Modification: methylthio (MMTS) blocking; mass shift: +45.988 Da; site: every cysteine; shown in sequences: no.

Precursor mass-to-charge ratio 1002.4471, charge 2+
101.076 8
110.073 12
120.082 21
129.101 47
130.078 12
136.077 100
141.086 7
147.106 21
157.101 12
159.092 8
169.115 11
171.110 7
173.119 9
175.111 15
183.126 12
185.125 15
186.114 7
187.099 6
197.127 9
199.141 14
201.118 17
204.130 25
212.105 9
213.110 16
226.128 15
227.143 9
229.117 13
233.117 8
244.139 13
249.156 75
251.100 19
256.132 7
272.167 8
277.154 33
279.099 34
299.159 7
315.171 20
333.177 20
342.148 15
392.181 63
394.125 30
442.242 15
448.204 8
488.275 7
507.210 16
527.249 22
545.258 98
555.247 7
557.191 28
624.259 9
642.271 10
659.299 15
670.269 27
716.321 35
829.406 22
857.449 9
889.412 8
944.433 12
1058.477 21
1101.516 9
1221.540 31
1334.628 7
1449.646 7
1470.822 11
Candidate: IYDYDIYNDLGNPDEGK
How sure: almost certain, 99%
Calculated monoisotopic mass: 2002.8796 Da
Matched intensity: 59%
Backbone bonds with an ion: 13 of 16
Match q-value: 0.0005
Order not shown by the fragments: I1-Y2, E15-K17
Assigned peaks:
  333.177 y3
  448.204 y4
  545.258 y5
  659.299 y6
  716.321 y7
  829.406 y8
  944.433 y9
  1058.477 y10
  1221.540 y11
  1334.628 y12
  1449.646 y13
  277.154 b2
  392.181 b3
  555.247 b4
  670.269 b5
  129.101 y1-H2O
  315.171 y3-H2O
  527.249 y5-H2O
  642.271 y6-NH3
  212.105 int(NP)
  229.117 int(DI)
  279.099 int(YD)
  394.125 int(DYD)
  507.210 int(DYDI)
  557.191 int(YDYD)
  136.077 immonium Y

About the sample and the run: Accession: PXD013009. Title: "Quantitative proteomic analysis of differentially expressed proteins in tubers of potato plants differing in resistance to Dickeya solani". Biological source: Solanum tuberosum. The study compares tuber proteomes of potato cultivars and diploid Solanum hybrid clones that are highly resistant or susceptible to the soft-rot bacterium Dickeya solani. Tubers were wounded and inoculated with bacteria, mock-inoculated with water, or left intact, and sampled 8 hours later for label-free proteomics. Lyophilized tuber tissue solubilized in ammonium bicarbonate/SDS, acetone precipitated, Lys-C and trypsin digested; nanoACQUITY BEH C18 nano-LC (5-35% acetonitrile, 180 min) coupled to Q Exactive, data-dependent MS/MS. Recorded for this sample: material: tuber tissue. Digestion protease: trypsin. Instrument of acquisition: Q Exactive.